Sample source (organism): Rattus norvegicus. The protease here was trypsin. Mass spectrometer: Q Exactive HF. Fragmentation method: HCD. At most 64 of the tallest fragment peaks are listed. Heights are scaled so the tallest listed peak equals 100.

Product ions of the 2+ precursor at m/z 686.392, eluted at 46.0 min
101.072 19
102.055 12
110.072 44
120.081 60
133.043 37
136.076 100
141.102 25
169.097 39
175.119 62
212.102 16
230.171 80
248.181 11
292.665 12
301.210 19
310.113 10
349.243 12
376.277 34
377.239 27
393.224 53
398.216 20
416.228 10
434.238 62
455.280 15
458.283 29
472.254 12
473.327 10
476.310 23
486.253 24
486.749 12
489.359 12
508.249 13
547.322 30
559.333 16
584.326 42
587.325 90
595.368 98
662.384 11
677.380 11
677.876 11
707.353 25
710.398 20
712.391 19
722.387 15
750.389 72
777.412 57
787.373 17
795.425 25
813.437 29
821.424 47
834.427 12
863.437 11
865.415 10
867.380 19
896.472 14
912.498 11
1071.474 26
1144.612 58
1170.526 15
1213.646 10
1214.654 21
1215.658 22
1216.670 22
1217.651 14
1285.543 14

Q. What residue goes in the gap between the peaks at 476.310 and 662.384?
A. The residue mass of tryptophan (W) is 186.079, which matches the gap of 186.074.

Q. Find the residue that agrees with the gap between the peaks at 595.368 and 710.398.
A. A gap of 115.030 fits asparagine (N) with deamidation, residue mass 115.027.

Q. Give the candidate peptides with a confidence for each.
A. {"(tmt)-FVWN(deam)GHLLR": "confident"}

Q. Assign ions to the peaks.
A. 175.119 [y1]; 595.368 [y5]; 710.398 [y6]; 896.472 [y7]; 377.239 [b1]; 476.310 [b2]; 662.384 [b3]; 777.412 [b4]; 834.427 [b5]; 486.253 [b6++]; 349.243 [a1]; 677.380 [prec-H2O++]; 677.876 [prec-NH3++]; 310.113 [int. N(deam)GH]; 110.072 [imm. H]; 120.081 [imm. F]; 230.171 [tag ion]

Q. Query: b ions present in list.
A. b1, b2, b3, b4, b5 and b6.